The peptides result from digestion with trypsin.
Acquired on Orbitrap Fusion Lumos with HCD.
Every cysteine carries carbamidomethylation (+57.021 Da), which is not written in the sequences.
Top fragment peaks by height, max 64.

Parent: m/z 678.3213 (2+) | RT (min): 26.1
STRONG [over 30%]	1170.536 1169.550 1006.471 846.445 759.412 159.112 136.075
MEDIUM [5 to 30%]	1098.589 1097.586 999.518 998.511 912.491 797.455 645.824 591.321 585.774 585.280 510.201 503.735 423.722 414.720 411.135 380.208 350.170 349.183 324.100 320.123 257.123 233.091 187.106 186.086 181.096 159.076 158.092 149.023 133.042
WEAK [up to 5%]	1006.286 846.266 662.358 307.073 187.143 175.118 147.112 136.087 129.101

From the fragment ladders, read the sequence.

With m/z 678.3213 and charge 2+, the precursor has a neutral mass of 1354.628 Da.

Stepping through the y ions from the C-terminus, beginning from water plus a proton (19.018):
y1 175.118: +156.100 = R
y3 349.183: +174.065 = possibly S + S
y 591.321: +242.138 = possibly E + L/I, or K + N (order not shown)
y 662.358: +71.037 = A
y 759.412: +97.054 = P
y 846.445: +87.033 = S
y 1006.471: +160.026 = C(+57.02)
y 1169.550: +163.079 = Y
Mass difference, last y ion to MH+: 186.09 = possibly W, or S + V (order not shown)

b ladder, starting at 1.007 for a proton, read from the N-terminus:
b 187.106: +186.099 = possibly W, or S + V (order not shown)
b 350.170: +163.064 = Y
b 510.201: +160.031 = C(+57.02)

Together the steps give [186.099]YCSPA[242.138][174.065]R, with each open stretch written as its mass.

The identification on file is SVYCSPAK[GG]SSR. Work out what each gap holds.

186.099: SV, 186.100 by calculation
242.138: K[GG], 242.138 by calculation
174.065: SS, 174.064 by calculation
Total: 1354.630 Da calculated, 1354.628 Da from the precursor.

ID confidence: high
Labelled peaks: 133.042: imm C(cam) | 136.075: imm Y | 158.092: y1-NH3 | 159.112: a2 | 175.118: y1 | 187.106: b2 | 324.100: int(YC) | 349.183: y3 | 350.170: b3 | 380.208: y6++ | 411.135: int(YCS) | 414.720: y7-H2O++ | 423.722: y7++ | 503.735: y8++ | 510.201: b4 | 585.280: y9++ | 591.321: y4 | 662.358: y5 | 759.412: y6 | 846.445: y7 | 1006.471: y8 | 1169.550: y9